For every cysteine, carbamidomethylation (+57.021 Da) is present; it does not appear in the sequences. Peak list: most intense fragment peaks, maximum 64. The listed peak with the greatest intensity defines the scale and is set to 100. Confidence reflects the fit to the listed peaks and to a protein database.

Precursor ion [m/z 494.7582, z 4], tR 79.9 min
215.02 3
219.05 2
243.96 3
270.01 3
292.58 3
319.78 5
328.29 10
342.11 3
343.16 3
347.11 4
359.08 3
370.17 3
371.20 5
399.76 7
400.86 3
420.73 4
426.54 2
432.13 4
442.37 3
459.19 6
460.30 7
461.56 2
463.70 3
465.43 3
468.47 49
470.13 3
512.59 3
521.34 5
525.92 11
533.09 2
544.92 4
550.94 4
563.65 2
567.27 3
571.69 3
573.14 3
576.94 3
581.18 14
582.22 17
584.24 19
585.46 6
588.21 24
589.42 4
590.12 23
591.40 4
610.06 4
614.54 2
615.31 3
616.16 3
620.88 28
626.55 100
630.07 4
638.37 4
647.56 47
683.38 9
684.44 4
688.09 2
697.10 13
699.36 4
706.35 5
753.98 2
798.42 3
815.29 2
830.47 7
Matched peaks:
* 215.02 = b2
* 219.05 = y2
* 371.20 = b3
* 460.30 = y4
* 463.70 = b8(2+)
* 468.47 = y8(2+)
* 525.92 = y9(2+)
* 567.27 = b5-17
* 584.24 = b5
* 588.21 = y15(3+)
* 590.12 = y10(2+)
* 591.40 = y5
* 626.55 = y16(3+)
* 647.56 = y11(2+)
* 683.38 = b6
* 684.44 = b6 isotope
* 697.10 = y12(2+)
* 706.35 = y6
* 798.42 = b7
Matches:
- VDRVNVDQDTKDMLKSL - very strong, 99%
PTMs: none | Calculated mass: 1975.0044 Da | Mass error: -0.4 ppm | Explained intensity: 62% | Cleavages seen: 12 of 16 | Order taken from the database: V4-N5, T10-K11, L14-K15, S16-L17

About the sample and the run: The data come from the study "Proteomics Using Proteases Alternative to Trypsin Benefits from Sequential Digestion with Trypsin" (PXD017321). Sampled organism(s): Schizosaccharomyces pombe OY26. Conditions of this sample: strain: oy26; material: whole cell lysate; extract: in-gel digest with GluC. Peptides were produced with Glu-C as the protease. The measurements used LTQ Orbitrap Elite as the mass spectrometer and CID for fragmentation. Low-resolution MS/MS; allow 0.5 m/z on fragment masses.